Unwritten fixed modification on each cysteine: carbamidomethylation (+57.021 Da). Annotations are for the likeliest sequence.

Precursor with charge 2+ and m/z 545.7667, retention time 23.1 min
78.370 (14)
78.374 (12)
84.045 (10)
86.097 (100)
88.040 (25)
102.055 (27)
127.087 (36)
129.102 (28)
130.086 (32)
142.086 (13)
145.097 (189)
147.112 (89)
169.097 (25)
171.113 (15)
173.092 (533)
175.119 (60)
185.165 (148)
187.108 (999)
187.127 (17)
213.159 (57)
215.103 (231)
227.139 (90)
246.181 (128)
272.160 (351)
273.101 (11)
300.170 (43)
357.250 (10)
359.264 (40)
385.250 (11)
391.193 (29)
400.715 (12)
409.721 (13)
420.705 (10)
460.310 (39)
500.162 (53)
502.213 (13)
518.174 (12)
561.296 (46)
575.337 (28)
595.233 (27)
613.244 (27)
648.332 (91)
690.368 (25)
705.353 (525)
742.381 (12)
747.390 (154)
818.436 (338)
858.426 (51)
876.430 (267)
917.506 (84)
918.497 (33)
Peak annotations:
- a2, 187.108
- y8, 876.430
- b2, 215.103
- y7, 747.390
- internal IV-CO, 185.165
- y2, 246.181
- imm L/I, 86.097
- y1, 147.112
- internal IV, 213.159
- y8-H2O, 858.426
- y3, 359.264
- y4, 460.310
- y1-NH3, 130.086
- y1-H2O, 129.102
- y5, 575.337
- imm E, 102.055
- y6, 690.368
- a1, 88.040
- imm E-H2O, 84.045
Assignment: DVEGDDTIVK (99%)
Modifications: none; Precursor mass error: -0.1 ppm; Explained intensity: 47%; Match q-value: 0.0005; Source protein: K Homology domain-containing protein (PSYICH_LOCUS2479, A0A9P0G957); Protein's organism: Psylliodes chrysocephalus; Measured neutral mass: 1089.519 Da
Further peaks fit a co-eluting peptide: TAVIGSGISER [z=2] - b2 173.092, y1 175.119, b3 272.160, y3 391.193, y5 561.296, y6 648.332, y7 705.353, y8 818.436, y9 917.506

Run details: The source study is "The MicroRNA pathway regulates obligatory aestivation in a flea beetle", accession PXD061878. This sample is of Psylliodes chrysocephalus origin. Recorded for this sample: material: whole body, adult females (pool of 4). The digest was prepared with trypsin. Which instrument and fragmentation? Q Exactive and HCD.